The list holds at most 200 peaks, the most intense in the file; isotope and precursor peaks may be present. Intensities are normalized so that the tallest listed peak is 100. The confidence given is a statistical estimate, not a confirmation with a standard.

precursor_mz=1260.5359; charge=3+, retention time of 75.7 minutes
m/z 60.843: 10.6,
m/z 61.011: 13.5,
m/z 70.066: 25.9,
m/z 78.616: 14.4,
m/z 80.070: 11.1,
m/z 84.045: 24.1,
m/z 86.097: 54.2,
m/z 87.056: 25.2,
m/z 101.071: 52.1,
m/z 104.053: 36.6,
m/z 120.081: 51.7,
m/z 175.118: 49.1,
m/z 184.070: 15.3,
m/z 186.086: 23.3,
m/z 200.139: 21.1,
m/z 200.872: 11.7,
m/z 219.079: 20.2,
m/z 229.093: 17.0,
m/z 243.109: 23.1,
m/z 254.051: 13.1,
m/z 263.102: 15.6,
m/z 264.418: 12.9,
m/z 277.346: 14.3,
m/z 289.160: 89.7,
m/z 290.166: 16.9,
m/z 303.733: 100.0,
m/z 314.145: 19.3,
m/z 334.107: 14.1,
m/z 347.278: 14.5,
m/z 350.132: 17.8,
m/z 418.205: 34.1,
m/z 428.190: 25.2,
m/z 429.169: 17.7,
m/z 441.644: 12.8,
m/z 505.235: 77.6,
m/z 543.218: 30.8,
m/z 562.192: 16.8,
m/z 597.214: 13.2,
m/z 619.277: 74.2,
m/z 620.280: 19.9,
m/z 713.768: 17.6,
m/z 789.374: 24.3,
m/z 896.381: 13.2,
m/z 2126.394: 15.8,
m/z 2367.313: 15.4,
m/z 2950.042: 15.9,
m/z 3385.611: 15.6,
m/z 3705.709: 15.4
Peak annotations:
Imm-E-H2O: 84.045
Imm-L/I: 86.097
Imm-N: 87.056
Imm-Q: 101.071
Imm-M: 104.053
Imm-F: 120.081
y1: 175.118
b2: 186.086
internal SM: 219.079
internal NN: 229.093
internal NQ: 243.109
internal FD: 263.102
y2: 289.160
y2 M+1: 290.166
b3: 314.145
internal SDM: 334.107
internal FDS: 350.132
y3: 418.205
b4: 428.190
internal QNDA: 429.169
y4: 505.235
b5: 543.218
y5: 619.277
y5 M+1: 620.280
y7: 789.374
Best hit: ANQNDAFNNGFNSDMNNIFDSMMGNLNGLNSENR (90%)
Mods: none | Elemental formula: C153H231N49O58S3 | Calculated mass: 3778.5795 Da | Precursor mass error: +1.7 ppm | Explained intensity: 66% | Cleavages seen: 10 of 33 | Taxon: Fructobacillus tropaeoli | Neutral mass: 3778.586 Da | Order not shown by the fragments: A1-N2, A6-N27, G28-L29

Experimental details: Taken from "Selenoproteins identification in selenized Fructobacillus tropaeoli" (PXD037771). Source organism: Fructobacillus tropaeoli. Cell-free extract separated by SEC (Superdex 200) with ICP-MS detection of Se; main peak collected, reduced (DTT), alkylated (iodoacetamide), trypsin digested on filter; nanoLC C18 90 min gradient, Q Exactive HF MS/MS. Recorded for this sample: strain: CRL 2034; material: cell-free extract; medium: MRSf; time: 24 h growth; extract: size-exclusion chromatography selenium peak fraction, trypsin digest. Cleaved with trypsin. Mass spectrometer: Q Exactive HF. Fragmentation method: HCD.